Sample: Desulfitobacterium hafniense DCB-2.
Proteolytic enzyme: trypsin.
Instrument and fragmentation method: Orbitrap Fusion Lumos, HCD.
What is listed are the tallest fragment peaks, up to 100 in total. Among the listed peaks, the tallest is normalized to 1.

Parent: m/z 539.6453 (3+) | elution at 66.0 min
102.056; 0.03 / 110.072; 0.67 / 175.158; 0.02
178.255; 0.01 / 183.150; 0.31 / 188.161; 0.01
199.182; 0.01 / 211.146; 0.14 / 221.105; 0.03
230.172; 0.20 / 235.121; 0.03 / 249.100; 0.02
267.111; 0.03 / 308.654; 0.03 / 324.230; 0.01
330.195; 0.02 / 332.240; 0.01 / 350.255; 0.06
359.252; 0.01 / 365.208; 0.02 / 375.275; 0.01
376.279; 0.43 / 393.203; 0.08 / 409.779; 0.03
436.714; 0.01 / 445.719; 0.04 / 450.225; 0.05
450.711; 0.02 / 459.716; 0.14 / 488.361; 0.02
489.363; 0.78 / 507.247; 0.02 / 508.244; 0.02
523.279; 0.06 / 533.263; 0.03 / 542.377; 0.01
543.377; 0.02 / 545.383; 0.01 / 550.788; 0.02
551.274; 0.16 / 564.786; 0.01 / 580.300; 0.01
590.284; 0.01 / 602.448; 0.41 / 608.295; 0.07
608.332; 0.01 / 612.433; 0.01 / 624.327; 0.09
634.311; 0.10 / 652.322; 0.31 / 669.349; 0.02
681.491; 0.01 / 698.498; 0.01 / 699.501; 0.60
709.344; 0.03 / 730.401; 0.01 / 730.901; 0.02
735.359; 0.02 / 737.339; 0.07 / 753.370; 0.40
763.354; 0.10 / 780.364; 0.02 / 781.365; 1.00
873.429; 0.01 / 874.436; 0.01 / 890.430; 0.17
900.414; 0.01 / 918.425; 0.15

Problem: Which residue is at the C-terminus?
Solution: Lysine [K].

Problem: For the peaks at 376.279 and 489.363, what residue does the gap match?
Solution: gap=113.084; residue=leucine or isoleucine (L/I); residue mass=113.084

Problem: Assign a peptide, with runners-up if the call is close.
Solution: [TMT6plex]-M[Dioxidation]GTTEHPLLK[TMT6plex]
Reliability: 0.90

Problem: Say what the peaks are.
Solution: 376.279 = y1+, 489.363 = y2+, 602.448 = y3+, 699.501 = y4+, 350.255 = y4++, 393.203 = b1+, 450.225 = b2+, 551.274 = b3+, 652.322 = b4+, 781.365 = b5+, 918.425 = b6+, 459.716 = b6++, 508.244 = b7++, 564.786 = b8++, 359.252 = y1-NH3+, 681.491 = y4-H2O+, 533.263 = b3-H2O+, 634.311 = b4-H2O+, 763.354 = b5-H2O+, 900.414 = b6-H2O+, 450.711 = b6-H2O++, 365.208 = a1+, 523.279 = a3+, 624.327 = a4+, 753.370 = a5+, 890.430 = a6+, 183.150 = PL-CO internal, 211.146 = PL internal, 235.121 = HP internal, 249.100 = EH-H2O internal, 267.111 = EH internal, 324.230 = PLL internal, 102.056 = imm E, 110.072 = imm H, 230.172 = whole tag

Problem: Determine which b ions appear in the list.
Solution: b1, b2, b3, b4, b5, b6, b7 and b8.